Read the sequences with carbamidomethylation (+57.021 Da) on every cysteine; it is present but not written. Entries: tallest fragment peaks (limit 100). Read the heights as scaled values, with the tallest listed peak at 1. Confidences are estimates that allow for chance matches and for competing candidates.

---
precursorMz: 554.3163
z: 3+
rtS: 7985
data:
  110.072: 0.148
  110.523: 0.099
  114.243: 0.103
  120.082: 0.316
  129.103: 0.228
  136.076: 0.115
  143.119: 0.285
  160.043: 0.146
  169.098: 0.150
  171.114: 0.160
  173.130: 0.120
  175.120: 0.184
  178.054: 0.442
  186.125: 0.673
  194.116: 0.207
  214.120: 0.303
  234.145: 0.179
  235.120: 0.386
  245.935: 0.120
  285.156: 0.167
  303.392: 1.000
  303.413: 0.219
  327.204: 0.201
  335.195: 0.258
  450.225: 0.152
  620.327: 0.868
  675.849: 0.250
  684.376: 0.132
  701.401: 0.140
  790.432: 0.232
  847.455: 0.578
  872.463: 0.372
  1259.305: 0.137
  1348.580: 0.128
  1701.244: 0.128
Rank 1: NVIFVAGLGGIGLDTSK - very strong, 99%
Elemental formula: C75H125N19O23
Explained intensity: 52%
Backbone bonds with an ion: 9 of 16
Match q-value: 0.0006
Stretches of unproven order: N1-V2, F4-G7, G10-I11, G12-L13, S16-K17
Peak identities: y6 (620.327), a2 (186.125), y9 (847.455), imm. F (120.082), b2 (214.120), internal VA-CO (143.119), y3 (335.195), y8 (790.432), y1-H2O (129.103), b3 (327.204), y2 (234.145), internal GLGG (285.156), internal VA (171.114), y4 (450.225), b7 (701.401), b7-NH3 (684.376)

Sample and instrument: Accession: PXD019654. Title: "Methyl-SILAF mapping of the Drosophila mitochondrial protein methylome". Taxon: Drosophila melanogaster. Proteins were proteolysed with trypsin. Fragmentation used: HCD.